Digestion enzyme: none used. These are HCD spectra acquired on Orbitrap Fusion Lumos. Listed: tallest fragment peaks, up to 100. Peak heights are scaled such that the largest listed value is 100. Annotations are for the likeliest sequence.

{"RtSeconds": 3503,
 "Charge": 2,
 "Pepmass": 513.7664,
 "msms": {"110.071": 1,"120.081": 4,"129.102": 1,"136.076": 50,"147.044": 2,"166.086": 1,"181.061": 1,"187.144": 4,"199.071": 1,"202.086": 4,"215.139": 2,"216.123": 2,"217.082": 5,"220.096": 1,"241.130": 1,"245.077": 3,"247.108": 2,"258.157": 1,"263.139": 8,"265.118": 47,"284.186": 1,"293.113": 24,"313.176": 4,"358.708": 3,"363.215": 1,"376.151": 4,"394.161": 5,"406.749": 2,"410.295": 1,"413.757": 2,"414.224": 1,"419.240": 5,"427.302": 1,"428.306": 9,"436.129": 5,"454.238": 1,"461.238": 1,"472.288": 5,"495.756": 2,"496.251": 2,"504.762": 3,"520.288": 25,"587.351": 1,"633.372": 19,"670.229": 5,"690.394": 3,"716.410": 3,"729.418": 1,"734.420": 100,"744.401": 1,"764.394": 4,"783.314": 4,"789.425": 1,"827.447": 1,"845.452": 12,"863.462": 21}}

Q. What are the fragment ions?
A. y1 +F at 166.086 | y2 +P at 263.139 | y3 +R at 419.240 | y4 +T at 520.288 | y5 +L at 633.372 | y6 +T at 734.420 | y7 +E at 863.462 | b2 +YE at 293.113 | b3 +T at 394.161 | b6 +LTR at 764.394 | y6-H2O at 716.410 | y6-H2O++ at 358.708 | y7-H2O at 845.452 | b3-H2O at 376.151 | a2 at 265.118 | parent-H2O++ at 504.762 | TL-CO internal at 187.144 | TL internal at 215.139 | TR internal at 258.157 | TLTR internal at 472.288 | immonium F at 120.081 | immonium Y at 136.076

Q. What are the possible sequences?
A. YETLTRPF, 99%

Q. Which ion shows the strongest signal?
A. The peak at m/z 734.420 comes from y6, that is, the last 6 residues (TLTRPF), charge 1+.